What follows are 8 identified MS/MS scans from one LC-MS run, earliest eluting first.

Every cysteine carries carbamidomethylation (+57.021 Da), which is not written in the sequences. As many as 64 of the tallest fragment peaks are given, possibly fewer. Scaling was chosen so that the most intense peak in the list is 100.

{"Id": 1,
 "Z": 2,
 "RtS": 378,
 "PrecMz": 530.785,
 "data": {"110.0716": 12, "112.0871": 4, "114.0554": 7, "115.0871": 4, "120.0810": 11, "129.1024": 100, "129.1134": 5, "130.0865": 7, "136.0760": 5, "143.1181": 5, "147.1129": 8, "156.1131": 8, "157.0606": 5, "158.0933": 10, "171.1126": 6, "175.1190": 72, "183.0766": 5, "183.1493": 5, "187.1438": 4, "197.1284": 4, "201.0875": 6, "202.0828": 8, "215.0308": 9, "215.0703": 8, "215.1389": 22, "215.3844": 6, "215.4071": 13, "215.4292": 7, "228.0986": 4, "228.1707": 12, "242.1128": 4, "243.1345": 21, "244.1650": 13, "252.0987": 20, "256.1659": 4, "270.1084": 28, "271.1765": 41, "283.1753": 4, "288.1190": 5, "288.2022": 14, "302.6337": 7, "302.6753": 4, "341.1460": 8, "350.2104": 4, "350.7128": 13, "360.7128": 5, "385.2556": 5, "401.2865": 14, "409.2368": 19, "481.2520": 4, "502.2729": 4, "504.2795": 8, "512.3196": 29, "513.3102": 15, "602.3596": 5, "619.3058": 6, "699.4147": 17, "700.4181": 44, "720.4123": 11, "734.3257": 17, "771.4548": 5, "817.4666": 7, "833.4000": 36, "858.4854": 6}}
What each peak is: y1 at 175.12, y2 at 288.20, y4 at 504.28, y5 at 619.31, y6 at 734.33, y7 at 833.40, y8++ at 481.25, b2 at 228.17, y1-NH3 at 158.09, y2-NH3 at 271.18, imm R-NH3 at 112.09, imm R at 129.11
Best hit: VKVDDSELR, very high
Modified residues: none; Calculated monoisotopic mass: 1059.5560 Da; Intensity explained: 28%; Bond coverage: 7 of 8; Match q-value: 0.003; Protein match: proline--tRNA ligase (LOC100829224, I1H3G0); Protein's organism: Brachypodium distachyon

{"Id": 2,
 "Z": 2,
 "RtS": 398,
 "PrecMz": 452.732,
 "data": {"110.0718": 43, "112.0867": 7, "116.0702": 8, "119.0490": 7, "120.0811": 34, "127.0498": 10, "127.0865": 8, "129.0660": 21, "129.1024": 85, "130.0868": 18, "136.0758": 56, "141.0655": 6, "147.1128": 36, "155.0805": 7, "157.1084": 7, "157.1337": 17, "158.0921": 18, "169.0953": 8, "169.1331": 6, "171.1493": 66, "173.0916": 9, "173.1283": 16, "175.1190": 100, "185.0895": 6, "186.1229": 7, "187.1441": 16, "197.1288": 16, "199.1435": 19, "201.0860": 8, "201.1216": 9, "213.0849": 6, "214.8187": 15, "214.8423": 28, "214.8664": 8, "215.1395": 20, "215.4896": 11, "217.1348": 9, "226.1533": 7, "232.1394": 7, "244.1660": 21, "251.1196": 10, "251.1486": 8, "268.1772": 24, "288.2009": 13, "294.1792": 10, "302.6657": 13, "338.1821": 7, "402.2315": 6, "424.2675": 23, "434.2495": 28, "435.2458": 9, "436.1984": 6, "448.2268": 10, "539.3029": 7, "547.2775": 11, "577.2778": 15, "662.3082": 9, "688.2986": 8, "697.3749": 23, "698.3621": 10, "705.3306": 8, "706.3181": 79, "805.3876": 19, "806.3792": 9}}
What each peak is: y1 at 175.12, y2 at 288.20, y4 at 577.28, y5 at 706.32, y6 at 805.39, b2 at 199.14, y1-H2O at 157.11, y1-NH3 at 158.09, a2 at 171.15, imm R-NH3 at 112.09
Best hit: VVEECLR, very high
Modified residues: only the fixed ones; Calculated monoisotopic mass: 903.4484 Da; Intensity explained: 29%; Bond coverage: 5 of 6; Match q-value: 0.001; Protein match: phosphoenolpyruvate carboxylase (LOC100842943, I1HD61); Protein's organism: Brachypodium distachyon

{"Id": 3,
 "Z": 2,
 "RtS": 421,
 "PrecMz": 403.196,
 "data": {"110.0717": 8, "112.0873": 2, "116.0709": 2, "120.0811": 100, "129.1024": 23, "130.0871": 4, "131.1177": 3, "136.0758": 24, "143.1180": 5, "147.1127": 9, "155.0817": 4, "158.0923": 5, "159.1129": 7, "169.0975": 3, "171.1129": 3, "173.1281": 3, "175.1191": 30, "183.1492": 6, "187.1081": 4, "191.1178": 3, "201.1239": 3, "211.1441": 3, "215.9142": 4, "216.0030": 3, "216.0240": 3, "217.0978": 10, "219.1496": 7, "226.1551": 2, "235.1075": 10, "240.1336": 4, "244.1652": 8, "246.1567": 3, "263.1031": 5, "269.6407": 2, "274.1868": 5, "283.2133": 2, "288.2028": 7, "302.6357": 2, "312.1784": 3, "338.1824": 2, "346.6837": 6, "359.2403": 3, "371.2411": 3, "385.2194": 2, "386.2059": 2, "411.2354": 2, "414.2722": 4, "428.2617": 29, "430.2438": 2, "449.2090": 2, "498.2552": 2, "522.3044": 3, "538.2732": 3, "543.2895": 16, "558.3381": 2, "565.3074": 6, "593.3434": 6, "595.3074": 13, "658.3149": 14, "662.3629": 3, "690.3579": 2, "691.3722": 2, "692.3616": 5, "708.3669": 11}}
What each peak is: y1 at 175.12, y2 at 274.19, y3 at 371.24, y4 at 428.26, y5 at 543.29, y6 at 658.31, b2 at 263.10, y1-NH3 at 158.09, y4-NH3 at 411.24, a2 at 235.11, GP internal at 155.08, imm R-NH3 at 112.09, imm F at 120.08
Best hit: FDDGPVR, very high
Modified residues: none; Calculated monoisotopic mass: 804.3766 Da; Intensity explained: 47%; Bond coverage: 6 of 6; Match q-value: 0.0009; Protein match: Fibronectin type III-like domain-containing protein (LOC100826449, I1IF60); Protein's organism: Brachypodium distachyon

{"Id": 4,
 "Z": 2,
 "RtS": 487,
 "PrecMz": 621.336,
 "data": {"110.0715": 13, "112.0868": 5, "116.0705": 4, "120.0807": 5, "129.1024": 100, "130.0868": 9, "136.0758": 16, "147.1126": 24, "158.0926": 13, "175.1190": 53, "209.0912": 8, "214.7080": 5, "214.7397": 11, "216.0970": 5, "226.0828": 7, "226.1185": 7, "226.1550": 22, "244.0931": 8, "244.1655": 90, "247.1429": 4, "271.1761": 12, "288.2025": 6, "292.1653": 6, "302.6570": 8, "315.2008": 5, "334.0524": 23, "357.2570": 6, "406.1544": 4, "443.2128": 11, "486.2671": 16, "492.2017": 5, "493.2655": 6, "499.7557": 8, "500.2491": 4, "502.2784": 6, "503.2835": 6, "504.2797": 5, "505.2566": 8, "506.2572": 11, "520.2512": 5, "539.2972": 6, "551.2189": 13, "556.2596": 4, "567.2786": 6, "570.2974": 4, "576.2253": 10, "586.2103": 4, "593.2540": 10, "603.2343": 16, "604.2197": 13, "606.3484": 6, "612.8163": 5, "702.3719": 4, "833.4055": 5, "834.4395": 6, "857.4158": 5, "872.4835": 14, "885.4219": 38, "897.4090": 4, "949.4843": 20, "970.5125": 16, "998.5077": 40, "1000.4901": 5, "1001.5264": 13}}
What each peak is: y1 at 147.11, y2 at 244.17, b4 at 556.26, b7 at 885.42, b7++ at 443.21, b8 at 998.51, b8++ at 499.76, y1-H2O at 129.10, y1-NH3 at 130.09, y2-H2O at 226.16, a8 at 970.51, precursor-NH3++ at 612.82, imm H at 110.07, imm R-NH3 at 112.09, imm F at 120.08
Best hit: HFRDISELPK, high
Modified residues: none; Calculated monoisotopic mass: 1240.6564 Da; Intensity explained: 47%; Bond coverage: 4 of 9; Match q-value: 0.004; Protein match: Soluble inorganic pyrophosphatase (LOC100821009, I1ID04); Protein's organism: Brachypodium distachyon

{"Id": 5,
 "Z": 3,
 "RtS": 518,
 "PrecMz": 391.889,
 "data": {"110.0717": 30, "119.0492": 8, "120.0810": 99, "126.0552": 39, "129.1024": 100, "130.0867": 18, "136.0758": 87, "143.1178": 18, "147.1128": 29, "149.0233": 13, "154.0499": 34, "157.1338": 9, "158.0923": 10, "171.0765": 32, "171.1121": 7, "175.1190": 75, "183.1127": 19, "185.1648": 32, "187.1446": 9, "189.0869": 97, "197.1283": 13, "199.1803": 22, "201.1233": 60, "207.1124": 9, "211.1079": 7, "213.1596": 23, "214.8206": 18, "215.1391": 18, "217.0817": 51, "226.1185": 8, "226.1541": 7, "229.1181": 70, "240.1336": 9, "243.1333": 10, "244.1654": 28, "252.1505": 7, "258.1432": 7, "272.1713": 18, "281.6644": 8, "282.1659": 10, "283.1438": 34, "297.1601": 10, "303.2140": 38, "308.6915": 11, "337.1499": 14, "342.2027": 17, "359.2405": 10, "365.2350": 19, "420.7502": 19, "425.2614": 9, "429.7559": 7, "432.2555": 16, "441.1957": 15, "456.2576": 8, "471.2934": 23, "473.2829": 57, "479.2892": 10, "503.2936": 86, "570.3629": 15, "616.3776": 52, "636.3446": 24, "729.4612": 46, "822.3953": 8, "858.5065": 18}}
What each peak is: y1 at 175.12, y2 at 303.21, y3 at 432.26, y4 at 503.29, y4++ at 252.15, y5 at 616.38, y5++ at 308.69, y6 at 729.46, y6++ at 365.24, y7 at 858.51, y7++ at 429.76, y8++ at 479.29, b2 at 217.08, y1-NH3 at 158.09, y7-H2O++ at 420.75, a2 at 189.09, VEL internal at 342.20
Best hit: SEVELIAEKR, very high
Modified residues: none; Calculated monoisotopic mass: 1172.6401 Da; Intensity explained: 33%; Bond coverage: 8 of 9; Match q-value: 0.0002; Protein match: malate dehydrogenase (NADP(+)) (LOC100837587, I1I014); Protein's organism: Brachypodium distachyon

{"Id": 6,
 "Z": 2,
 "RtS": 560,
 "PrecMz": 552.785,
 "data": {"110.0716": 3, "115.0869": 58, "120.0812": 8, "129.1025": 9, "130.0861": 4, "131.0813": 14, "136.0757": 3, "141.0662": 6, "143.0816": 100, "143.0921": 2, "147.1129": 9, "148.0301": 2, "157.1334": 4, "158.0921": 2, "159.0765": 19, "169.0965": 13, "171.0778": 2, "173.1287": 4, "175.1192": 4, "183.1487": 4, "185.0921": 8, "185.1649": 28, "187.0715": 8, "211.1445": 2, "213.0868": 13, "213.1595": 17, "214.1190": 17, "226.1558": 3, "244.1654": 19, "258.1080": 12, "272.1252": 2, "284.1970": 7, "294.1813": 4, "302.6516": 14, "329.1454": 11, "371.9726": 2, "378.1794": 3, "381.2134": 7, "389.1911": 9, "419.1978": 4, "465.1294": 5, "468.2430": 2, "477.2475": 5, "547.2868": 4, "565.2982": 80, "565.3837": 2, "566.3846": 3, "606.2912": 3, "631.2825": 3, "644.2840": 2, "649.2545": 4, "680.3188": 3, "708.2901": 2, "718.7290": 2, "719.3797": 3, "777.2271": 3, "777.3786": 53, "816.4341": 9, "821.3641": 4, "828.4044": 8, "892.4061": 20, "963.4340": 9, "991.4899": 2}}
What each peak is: y1 at 147.11, y2 at 244.17, y6 at 708.29, y7 at 821.36, y8 at 892.41, b2 at 213.16, b3 at 284.20, y1-H2O at 129.10, y1-NH3 at 130.09, y2-H2O at 226.16, y6-CH4SO at 644.28, y8-CH4SO at 828.40, a2 at 185.16
Best hit: IVAISM[Oxidation]DDPK, very high
Modified residues: oxidation on M6; Calculated monoisotopic mass: 1103.5533 Da; Intensity explained: 19%; Bond coverage: 5 of 9; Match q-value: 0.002; Protein match: inorganic diphosphatase (LOC100829807, I1IET3); Protein's organism: Brachypodium distachyon

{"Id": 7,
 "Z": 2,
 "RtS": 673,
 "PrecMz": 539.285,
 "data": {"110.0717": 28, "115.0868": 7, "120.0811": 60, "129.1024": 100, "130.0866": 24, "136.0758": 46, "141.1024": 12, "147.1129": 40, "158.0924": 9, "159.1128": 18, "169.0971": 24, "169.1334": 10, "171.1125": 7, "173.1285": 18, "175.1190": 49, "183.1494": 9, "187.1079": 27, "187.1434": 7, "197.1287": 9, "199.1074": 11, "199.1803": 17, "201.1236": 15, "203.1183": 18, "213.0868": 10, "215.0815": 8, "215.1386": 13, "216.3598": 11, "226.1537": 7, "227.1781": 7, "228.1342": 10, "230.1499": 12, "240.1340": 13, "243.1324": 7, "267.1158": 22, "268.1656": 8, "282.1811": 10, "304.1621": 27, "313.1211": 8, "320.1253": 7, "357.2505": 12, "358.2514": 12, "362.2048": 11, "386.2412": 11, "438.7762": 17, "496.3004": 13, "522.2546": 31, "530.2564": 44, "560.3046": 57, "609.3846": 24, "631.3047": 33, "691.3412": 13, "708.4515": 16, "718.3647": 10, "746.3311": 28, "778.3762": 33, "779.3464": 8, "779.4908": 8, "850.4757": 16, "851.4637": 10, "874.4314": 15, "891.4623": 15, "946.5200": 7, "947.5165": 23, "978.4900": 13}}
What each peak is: y1 at 147.11, y3 at 362.20, y5 at 560.30, y6 at 691.34, y7 at 778.38, y8 at 891.46, y9 at 978.49, b2 at 187.11, y1-H2O at 129.10, y1-NH3 at 130.09, y8-NH3 at 874.43, b2-H2O at 169.10, b3-H2O at 282.18, a2 at 159.11
Best hit: VSLSMPTSQK, very high
Modified residues: none; Calculated monoisotopic mass: 1076.5536 Da; Intensity explained: 33%; Bond coverage: 7 of 9; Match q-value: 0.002; Protein match: methylmalonate-semialdehyde dehydrogenase (CoA acylating) (LOC100822363, I1H2X6); Protein's organism: Brachypodium distachyon

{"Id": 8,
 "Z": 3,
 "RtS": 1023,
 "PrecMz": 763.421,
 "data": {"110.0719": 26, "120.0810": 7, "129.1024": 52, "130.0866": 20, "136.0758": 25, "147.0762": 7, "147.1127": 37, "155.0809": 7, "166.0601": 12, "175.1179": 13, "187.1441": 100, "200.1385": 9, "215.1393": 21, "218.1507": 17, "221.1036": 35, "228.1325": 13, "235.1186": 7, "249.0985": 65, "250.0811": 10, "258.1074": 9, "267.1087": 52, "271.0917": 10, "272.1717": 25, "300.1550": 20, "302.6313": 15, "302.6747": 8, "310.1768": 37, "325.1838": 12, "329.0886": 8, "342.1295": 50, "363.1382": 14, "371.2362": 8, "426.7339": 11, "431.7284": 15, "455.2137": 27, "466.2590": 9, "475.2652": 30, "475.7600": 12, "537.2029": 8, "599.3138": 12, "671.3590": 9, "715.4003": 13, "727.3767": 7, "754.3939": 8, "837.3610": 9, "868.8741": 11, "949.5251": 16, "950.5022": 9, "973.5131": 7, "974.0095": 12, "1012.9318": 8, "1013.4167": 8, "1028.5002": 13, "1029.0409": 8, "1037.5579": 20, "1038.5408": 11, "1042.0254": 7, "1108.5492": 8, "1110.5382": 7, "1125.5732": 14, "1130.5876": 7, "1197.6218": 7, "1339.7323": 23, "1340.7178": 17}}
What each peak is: y1 at 147.11, y2 at 218.15, y7 at 715.40, y8++ at 426.73, y9 at 949.53, y9++ at 475.27, y18++ at 1037.56, b2 at 215.14, b11 at 1339.73, y1-H2O at 129.10, y1-NH3 at 130.09, y2-H2O at 200.14, y18-NH3++ at 1029.04, b3-H2O at 325.18, b4-NH3 at 455.21, a2 at 187.14, imm H at 110.07
Best hit: TIQEQLLLERDPHGNVQVAK, high
Modified residues: none; Calculated monoisotopic mass: 2287.2284 Da; Intensity explained: 39%; Bond coverage: 6 of 19; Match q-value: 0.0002; Protein match: Pyrophosphate--fructose 6-phosphate 1-phosphotransferase subunit beta (LOC100846583, I1GZB7); Protein's organism: Brachypodium distachyon

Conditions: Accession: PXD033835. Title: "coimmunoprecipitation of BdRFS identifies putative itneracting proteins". The sample was prepared from Brachypodium distachyon. Experimental condition: material: leaf; health: healthy; extract: co-immunoprecipitation eluate, in-gel trypsin digest. The protease used was trypsin. Spectra were acquired by HCD fragmentation; the instrument was Q Exactive HF.